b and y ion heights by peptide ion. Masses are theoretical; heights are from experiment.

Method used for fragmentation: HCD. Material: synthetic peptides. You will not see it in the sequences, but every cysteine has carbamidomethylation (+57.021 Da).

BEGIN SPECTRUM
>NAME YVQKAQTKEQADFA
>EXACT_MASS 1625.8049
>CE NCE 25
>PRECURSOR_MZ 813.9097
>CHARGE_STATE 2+
237.123(8) [y2+] 263.139(16) [b2+] 391.198(22) [b3+] 519.293(8) [b4+] 551.246(6) [y5+]
590.330(15) [b5+] 602.820(13) [b10++] 618.815(7) [y11++] 638.338(29) [b11++] 680.289(5) [y6+]
682.844(27) [y12++] 695.852(100) [b12++] 718.388(17) [b6+] 732.378(4) [y13++] 769.386(61) [b13++]
808.384(10) [y7+] 819.436(7) [b7+] 909.431(13) [y8+] 947.531(8) [b8+] 1037.490(15) [y9+]
1076.573(8) [b9+] 1108.527(25) [y10+] 1204.632(5) [b10+] 1236.622(13) [y11+] 1275.669(5) [b11+]
1364.680(4) [y12+] 1390.696(5) [b12+]
END SPECTRUM

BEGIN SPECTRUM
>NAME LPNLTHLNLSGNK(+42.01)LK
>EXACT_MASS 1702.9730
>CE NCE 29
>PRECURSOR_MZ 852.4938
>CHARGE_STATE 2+
147.113(32) [y1+] 211.144(18) [b2+] 260.197(29) [y2+] 325.187(74) [b3+] 430.302(13) [y3+]
438.271(23) [b4+] 539.319(24) [b5+] 544.345(5) [y4+] 583.338(22) [y10++] 601.367(18) [y5+]
633.862(14) [y11++] 676.378(32) [b6+] 688.399(44) [y6+] 690.404(15) [y12++] 722.899(51) [b13++]
747.425(30) [y13++] 789.462(26) [b7+] 795.952(100) [y14++] 801.483(27) [y7+] 903.505(20) [b8+]
915.526(74) [y8+] 1016.589(21) [b9+] 1028.610(57) [y9+] 1103.621(13) [b10+] 1165.669(82) [y10+]
1266.716(54) [y11+] 1274.685(14) [b12+] 1379.801(17) [y12+] 1444.791(6) [b13+] 1493.844(13) [y13+]
END SPECTRUM

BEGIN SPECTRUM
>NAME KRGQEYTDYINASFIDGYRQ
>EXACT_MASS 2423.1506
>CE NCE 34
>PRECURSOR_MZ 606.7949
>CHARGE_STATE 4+
147.076(16) [y1+] 303.178(4) [y2+] 319.648(1) [y5++] 376.190(4) [y6++] 381.698(2) [b6++]
432.222(2) [b7++] 466.241(7) [y3+] 489.736(25) [b8++] 523.262(64) [y4+] 571.267(47) [b9++]
599.326(5) [b5+] 627.809(20) [b10++] 638.289(100) [y5+] 684.831(24) [b11++] 720.349(14) [b12++]
751.373(41) [y6+] 762.389(4) [b6+] 763.865(11) [b13++] 837.400(3) [b14++] 863.437(2) [b7+]
898.442(19) [y7+] 978.464(10) [b8+] 985.474(6) [y8+] 1056.511(2) [y9+] 1141.527(6) [b9+]
1254.611(3) [b10+]
END SPECTRUM

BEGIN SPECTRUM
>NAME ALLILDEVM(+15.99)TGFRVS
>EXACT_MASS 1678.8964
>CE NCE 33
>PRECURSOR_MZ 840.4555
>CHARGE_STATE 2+
185.128(57) [b2+] 298.213(100) [b3+] 361.219(10) [y3+] 411.297(26) [b4+] 508.288(5) [y4+]
524.381(2) [b5+] 565.309(12) [y5+] 639.408(1) [b6+] 666.357(15) [y6+] 768.450(1) [b7+]
813.392(20) [y7+] 912.461(15) [y8+] 1041.503(16) [y9+] 1156.530(40) [y10+] 1269.614(44) [y11+]
1319.692(5) [b12+] 1382.698(12) [y12+] 1495.782(3) [y13+]
END SPECTRUM

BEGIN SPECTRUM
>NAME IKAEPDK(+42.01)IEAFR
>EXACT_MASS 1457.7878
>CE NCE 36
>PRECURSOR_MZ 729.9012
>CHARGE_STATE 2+
175.119(9) [y1+] 242.186(11) [b2+] 313.223(9) [b3+] 322.187(2) [y2+] 393.224(12) [y3+]
442.266(3) [b4+] 509.272(8) [y8++] 522.267(8) [y4+] 635.351(7) [y5+] 673.359(12) [y11++]
805.457(33) [y6+] 920.484(8) [y7+] 1017.536(100) [y8+] 1146.579(19) [y9+] 1217.616(65) [y10+]
1345.711(3) [y11+]
END SPECTRUM

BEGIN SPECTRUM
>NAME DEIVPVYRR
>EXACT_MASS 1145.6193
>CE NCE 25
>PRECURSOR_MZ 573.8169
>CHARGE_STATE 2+
175.119(10) [y1+] 245.077(19) [b2+] 345.706(31) [y5++] 358.161(39) [b3+] 395.240(12) [y6++]
451.782(24) [y7++] 457.229(10) [b4+] 516.303(100) [y8++] 690.405(42) [y5+] 789.473(5) [y6+]
972.515(6) [b8+]
END SPECTRUM

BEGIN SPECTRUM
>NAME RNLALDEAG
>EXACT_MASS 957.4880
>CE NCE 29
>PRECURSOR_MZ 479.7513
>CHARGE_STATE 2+
147.076(27) [y2+] 228.140(2) [b4++] 276.119(1) [y3+] 284.682(3) [b5++] 342.195(4) [b6++]
384.235(5) [b3+] 406.717(3) [b7++] 455.272(26) [b4+] 568.357(36) [b5+] 683.383(60) [b6+]
812.426(100) [b7+]
END SPECTRUM

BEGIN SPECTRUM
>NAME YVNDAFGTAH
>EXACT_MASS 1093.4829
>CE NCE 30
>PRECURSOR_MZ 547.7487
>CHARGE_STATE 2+
156.077(26) [y1+] 227.114(16) [y2+] 263.139(37) [b2+] 328.162(7) [y3+] 377.182(8) [b3+]
385.183(30) [y4+] 466.217(2) [y9++] 492.209(5) [b4+] 532.251(35) [y5+] 563.246(3) [b5+]
603.289(28) [y6+] 718.315(23) [y7+] 832.358(100) [y8+] 931.427(11) [y9+]
END SPECTRUM

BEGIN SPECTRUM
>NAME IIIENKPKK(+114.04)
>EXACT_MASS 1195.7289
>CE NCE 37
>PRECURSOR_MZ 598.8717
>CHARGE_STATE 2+
227.175(48) [b2+] 261.156(16) [y1+] 340.259(2) [b3+] 356.224(3) [b6++] 364.724(3) [y5++]
389.251(10) [y2+] 485.788(12) [y7++] 486.303(100) [y3+] 542.330(5) [y8++] 614.398(15) [y4+]
728.441(27) [y5+] 857.484(36) [y6+] 970.568(57) [y7+] 1083.652(5) [y8+]
END SPECTRUM

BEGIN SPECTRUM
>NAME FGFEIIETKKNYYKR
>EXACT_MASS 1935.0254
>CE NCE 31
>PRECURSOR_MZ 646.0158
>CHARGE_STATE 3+
175.119(36) [y1+] 205.097(63) [b2+] 303.214(4) [y2+] 352.166(20) [b3+] 372.195(3) [y5++]
436.243(5) [y6++] 466.277(8) [y3+] 481.208(22) [b4+] 500.290(6) [y7++] 550.814(30) [y8++]
594.292(5) [b5+] 597.332(7) [b10++] 615.336(42) [y9++] 629.341(11) [y4+] 654.353(1) [b11++]
671.878(100) [y10++] 728.420(89) [y11++] 743.383(26) [y5+] 792.941(79) [y12++] 866.475(50) [y13++]
871.478(26) [y6+] 894.986(95) [y14++] 999.573(10) [y7+] 1100.621(14) [y8+] 1229.664(16) [y9+]
1342.748(7) [y10+] 1455.832(1) [y11+]
END SPECTRUM

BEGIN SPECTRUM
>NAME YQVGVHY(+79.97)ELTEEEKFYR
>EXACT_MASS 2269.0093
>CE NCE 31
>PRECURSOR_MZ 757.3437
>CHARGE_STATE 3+
175.119(14) [y1+] 292.129(70) [b2+] 307.176(2) [y4++] 338.182(9) [y2+] 391.198(7) [b3+]
436.219(3) [y6++] 448.219(3) [b4+] 485.251(24) [y3+] 500.740(4) [y7++] 547.287(2) [b5+]
551.264(9) [y8++] 607.806(7) [y9++] 613.346(17) [y4+] 742.388(20) [y5+] 793.842(13) [y11++]
862.372(58) [y12++] 871.431(21) [y6+] 911.906(14) [y13++] 940.417(66) [y14++] 989.951(100) [y15++]
1000.473(23) [y7+] 1056.419(4) [b8+] 1101.521(27) [y8+] 1169.503(9) [b9+] 1214.605(9) [y9+]
1343.648(11) [y10+] 1586.677(7) [y11+]
END SPECTRUM